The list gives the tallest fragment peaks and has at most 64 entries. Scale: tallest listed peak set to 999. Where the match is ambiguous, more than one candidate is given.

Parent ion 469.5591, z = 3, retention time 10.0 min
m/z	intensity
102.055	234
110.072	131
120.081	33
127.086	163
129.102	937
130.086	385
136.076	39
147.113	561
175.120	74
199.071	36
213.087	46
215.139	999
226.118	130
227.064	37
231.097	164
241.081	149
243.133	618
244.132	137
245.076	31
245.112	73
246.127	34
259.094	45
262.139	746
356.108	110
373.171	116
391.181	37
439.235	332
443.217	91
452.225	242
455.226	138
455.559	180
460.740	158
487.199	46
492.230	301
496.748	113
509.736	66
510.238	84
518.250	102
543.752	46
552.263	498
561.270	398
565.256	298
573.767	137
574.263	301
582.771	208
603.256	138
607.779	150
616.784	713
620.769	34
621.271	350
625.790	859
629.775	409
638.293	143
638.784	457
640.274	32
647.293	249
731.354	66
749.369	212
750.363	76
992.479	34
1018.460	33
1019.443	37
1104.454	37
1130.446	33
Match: [Carbamyl]-IEEDKKETEDK
Reliability: confident, 99%
Other contenders: nothing close
Modified residues: carbamylation on the N-terminus
Chemical formula: C57H95N15O26
Calculated mass: 1405.6573 Da
Bonds covered: 10 of 10
Protein: Histone deacetylase 2 (HDAC2, Q92769)
Organism: Homo sapiens
Order taken from the database: none
Ion assignments: y1 at 147.113 | y2 at 262.139 | y3 at 391.181 | y4 at 492.230 | y5 at 621.271 | y6 at 749.369 | y7(2+) at 439.235 | y8 at 992.479 | y8(2+) at 496.748 | y9(2+) at 561.270 | y10(2+) at 625.790 | y1-17 at 130.086 | y2-18 at 244.132 | y2-17 at 245.112 | y3-18 at 373.171 | y5-18 at 603.256 | y6-18 at 731.354 | y9-18(2+) at 552.263 | y10-18(2+) at 616.784 | a1 at 129.102 | internal ET-18 at 213.087 | internal ED-18 at 227.064 | internal ET at 231.097 | internal EE-18 at 241.081 | internal ED at 245.076 | internal EE at 259.094 | Imm-E at 102.055

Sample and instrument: The sample was obtained from Homo sapiens. Sample conditions: strain: LoVo. Proteolysis was carried out with trypsin. Fragmented by HCD.